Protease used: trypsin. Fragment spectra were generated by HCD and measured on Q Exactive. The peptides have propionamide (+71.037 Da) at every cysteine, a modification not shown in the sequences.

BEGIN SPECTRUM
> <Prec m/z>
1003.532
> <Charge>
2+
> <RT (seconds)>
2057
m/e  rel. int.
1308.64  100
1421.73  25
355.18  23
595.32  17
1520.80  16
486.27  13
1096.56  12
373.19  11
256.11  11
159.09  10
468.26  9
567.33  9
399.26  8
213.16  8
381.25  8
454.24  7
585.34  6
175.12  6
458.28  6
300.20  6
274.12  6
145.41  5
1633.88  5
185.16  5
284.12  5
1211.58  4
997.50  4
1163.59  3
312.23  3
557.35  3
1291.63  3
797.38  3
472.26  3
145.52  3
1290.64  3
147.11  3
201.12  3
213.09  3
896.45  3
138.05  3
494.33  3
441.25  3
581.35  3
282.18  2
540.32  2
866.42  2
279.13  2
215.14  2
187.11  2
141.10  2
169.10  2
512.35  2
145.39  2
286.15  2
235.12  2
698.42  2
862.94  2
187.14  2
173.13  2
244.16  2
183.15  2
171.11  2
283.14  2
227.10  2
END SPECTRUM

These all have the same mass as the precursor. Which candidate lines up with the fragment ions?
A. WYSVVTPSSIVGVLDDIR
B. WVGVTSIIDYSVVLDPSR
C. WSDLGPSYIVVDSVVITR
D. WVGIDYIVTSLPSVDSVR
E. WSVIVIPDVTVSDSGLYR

Result: E, WSVIVIPDVTVSDSGLYR.

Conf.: very strong
Ion assignments: 1308.64 -> y12, 1421.73 -> y13, 355.18 -> b3-H2O, 595.32 -> y5, 1520.80 -> y14, 486.27 -> b4, 1096.56 -> y10, 373.19 -> b3, 256.11 -> b2-H2O, 159.09 -> W immonium, 468.26 -> b4-H2O, 567.33 -> b5-H2O, 399.26 -> SVIV internal, 213.16 -> VI internal, 585.34 -> b5, 175.12 -> y1, 458.28 -> a4, 274.12 -> b2, 1633.88 -> y15, 185.16 -> VI-CO internal, 1211.58 -> y11, 997.50 -> y9, 312.23 -> VIV internal, 557.35 -> a5, 1291.63 -> y12-H2O iso1, 797.38 -> y7, 1290.64 -> y12-H2O, 201.12 -> VT internal, 213.09 -> PD internal, 896.45 -> y8, 187.11 -> SV internal, 169.10 -> SV-H2O internal, 698.42 -> b6, 173.13 -> VT-CO internal, 171.11 -> GL internal